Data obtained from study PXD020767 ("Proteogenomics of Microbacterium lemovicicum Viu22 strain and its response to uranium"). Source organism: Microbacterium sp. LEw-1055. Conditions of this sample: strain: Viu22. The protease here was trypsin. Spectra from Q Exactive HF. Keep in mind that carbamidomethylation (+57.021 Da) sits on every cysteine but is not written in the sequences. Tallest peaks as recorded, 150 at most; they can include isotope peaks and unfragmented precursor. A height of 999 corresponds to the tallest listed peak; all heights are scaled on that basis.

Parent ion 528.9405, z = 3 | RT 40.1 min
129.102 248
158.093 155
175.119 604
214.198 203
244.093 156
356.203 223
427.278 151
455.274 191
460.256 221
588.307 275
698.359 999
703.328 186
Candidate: RAGAVQDLADQGIDR, probability 0.99
Mods: none; Error: -1.2 ppm; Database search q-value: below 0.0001; Stretches of unproven order: R1-A4, Q6-D7, L8-A9, G12-D14
Fragment assignments: 175.119 is y1, 460.256 is y4, 588.307 is y5, 703.328 is y6, 356.203 is b4, 455.274 is b5, 698.359 is b7, 158.093 is y1-NH3, 427.278 is a5, 244.093 is internal-QD